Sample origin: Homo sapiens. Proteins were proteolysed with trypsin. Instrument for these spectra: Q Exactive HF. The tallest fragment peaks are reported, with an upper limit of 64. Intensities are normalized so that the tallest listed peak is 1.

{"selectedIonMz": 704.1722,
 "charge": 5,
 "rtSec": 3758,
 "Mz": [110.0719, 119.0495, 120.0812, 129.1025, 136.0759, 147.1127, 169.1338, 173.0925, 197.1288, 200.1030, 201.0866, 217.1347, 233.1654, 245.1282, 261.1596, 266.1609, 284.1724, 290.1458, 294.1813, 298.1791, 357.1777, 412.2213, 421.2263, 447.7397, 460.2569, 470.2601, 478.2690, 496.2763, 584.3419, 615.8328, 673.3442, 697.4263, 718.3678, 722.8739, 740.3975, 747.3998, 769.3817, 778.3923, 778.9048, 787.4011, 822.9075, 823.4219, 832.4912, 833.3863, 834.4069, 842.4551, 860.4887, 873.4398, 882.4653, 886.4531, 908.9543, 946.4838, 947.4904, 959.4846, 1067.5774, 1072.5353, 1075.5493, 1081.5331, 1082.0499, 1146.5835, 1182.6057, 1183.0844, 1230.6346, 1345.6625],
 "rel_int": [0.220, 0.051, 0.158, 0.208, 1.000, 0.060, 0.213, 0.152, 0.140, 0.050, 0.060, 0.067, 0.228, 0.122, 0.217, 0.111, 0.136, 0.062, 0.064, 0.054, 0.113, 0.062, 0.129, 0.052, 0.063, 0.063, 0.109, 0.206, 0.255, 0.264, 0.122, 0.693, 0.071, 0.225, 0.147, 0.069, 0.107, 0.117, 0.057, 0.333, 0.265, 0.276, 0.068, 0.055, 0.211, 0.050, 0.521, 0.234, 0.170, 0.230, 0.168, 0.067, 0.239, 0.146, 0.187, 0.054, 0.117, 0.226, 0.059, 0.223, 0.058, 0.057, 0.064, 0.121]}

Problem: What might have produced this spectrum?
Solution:
* KVDIAGIYPPVTTPFTATAEVDYGKLEENLHK (99%)

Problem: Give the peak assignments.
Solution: 136.0759 = immonium Y; 697.4263 = b7; 860.4887 = b8; 787.4011 = y13 2+; 822.9075 = y14 2+; 615.8328 = y10 2+; 584.3419 = b6; 873.4398 = y15 2+; 886.4531 = y24 3+; 1081.5331 = y19 2+; 722.8739 = y12 2+; 110.0719 = immonium H; 169.1338 = internal-PV-CO; 129.1025 = y1-H2O; 496.2763 = internal-PPVTT; 1067.5774 = y9; 882.4653 = y7; 908.9543 = y16 2+; 120.0812 = immonium F; 173.0925 = internal-TA; 959.4846 = y17 2+; 197.1288 = internal-PV; 284.1724 = y2; 245.1282 = internal-PF; 673.3442 = y11 2+; 1345.6625 = y11; 778.3923 = y13-H2O 2+; 357.1777 = internal-ENL; 266.1609 = y2-H2O; 769.3817 = y6; 832.4912 = a8; 217.1347 = internal-PF-CO; 294.1813 = internal-PPV; 1230.6346 = y10; 470.2601 = b9-H2O 2+; 201.0866 = internal-AE; 147.1127 = y1; 1182.6057 = y21 2+; 1072.5353 = y19-H2O 2+; 842.4551 = b16-NH3 2+

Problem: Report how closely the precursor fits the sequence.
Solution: Calculated m/z: 704.1710; error: +1.7 ppm.